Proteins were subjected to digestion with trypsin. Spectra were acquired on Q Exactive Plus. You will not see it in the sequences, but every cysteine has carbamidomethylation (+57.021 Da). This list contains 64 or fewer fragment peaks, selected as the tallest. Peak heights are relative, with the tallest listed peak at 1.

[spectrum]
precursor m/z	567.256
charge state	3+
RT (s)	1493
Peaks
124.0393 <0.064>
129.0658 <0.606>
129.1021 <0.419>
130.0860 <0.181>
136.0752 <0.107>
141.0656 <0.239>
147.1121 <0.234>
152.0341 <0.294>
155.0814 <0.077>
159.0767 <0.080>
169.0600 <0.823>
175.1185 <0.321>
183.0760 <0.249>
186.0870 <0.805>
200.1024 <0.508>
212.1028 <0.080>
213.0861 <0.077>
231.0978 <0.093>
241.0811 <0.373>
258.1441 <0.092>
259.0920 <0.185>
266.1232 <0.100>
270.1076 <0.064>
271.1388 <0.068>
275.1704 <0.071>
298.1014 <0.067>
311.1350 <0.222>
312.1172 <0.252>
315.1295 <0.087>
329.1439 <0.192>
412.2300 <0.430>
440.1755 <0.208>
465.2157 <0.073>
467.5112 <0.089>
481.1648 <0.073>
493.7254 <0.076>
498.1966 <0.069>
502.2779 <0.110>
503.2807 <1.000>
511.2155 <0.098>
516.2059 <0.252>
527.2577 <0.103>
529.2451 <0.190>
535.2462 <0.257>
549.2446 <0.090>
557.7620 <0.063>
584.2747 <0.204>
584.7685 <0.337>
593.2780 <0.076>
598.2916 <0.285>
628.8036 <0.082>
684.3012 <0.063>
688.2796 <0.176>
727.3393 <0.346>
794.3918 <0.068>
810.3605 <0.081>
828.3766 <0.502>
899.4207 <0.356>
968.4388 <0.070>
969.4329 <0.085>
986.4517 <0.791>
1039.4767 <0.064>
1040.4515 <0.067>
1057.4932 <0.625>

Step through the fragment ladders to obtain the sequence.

With m/z 567.256 and charge 3+, the precursor has a neutral mass of 1698.746 Da.

y series, C-terminal residue first, counted from water plus a proton (19.018):
y1 147.1121: +128.0943 = K
y2 275.1704: +128.0583 = Q
y3 412.2300: +137.0596 = H
y4 527.2577: +115.0277 = D
y5 598.2916: +71.0339 = A
y6 727.3393: +129.0477 = E
y7 828.3766: +101.0373 = T
y8 899.4207: +71.0441 = A
y9 986.4517: +87.0310 = S
y10 1057.4932: +71.0415 = A
Last y ion to MH+: 642.26 = a stretch that the mass alone does not identify

b-ion ladder, read starting at the N-terminus, from a single proton (1.007):
b2 186.0870: +185.0797 = a gap that fits A + N, or G + Q (order open)
b3 315.1295: +129.0425 = E

Across the two ladders, b 315.1295 to the complement of y 1057.4932: 328.14 = a stretch that the mass alone does not identify

Partial sequence: (185.0797 Da)E(328.14 Da)ASATEADHQK.

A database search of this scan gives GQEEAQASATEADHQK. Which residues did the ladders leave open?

GQ accounts for the 185.0797 gap (calc. 185.080).
EAQ accounts for the 328.14 gap (calc. 328.138).
Total: 1698.745 Da calculated, 1698.746 Da from the precursor.

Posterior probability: 99%
Fragment ions: b2-NH3 = 169.0600; b2 = 186.0870; y9 = 986.4517; y10 = 1057.4932; int AQ = 200.1024; y7 = 828.3766; y3 = 412.2300; y1-H2O = 129.1021; int EE-H2O = 241.0811; y8 = 899.4207; y6 = 727.3393; y11-NH3++ = 584.7685; y5 = 598.2916; int AS-H2O = 141.0656; y1 = 147.1121; int EAQ-H2O = 311.1350; y11-H2O++ = 584.2747; int EAQ = 329.1439; y10++ = 529.2451; int EE = 259.0920; y1-NH3 = 130.0860; y4 = 527.2577; int HQ = 266.1232; int TE = 231.0978; y2-NH3 = 258.1441; b3 = 315.1295; y9-NH3 = 969.4329; y12++ = 628.8036; y7-H2O = 810.3605; int AS = 159.0767; int TE-H2O = 213.0861; y9++ = 493.7254; y11++ = 593.2780; y2 = 275.1704; y9-H2O = 968.4388; int AQA = 271.1388; b3-NH3 = 298.1014; y10-NH3 = 1040.4515; y10-H2O = 1039.4767; y13-H2O++ = 684.3012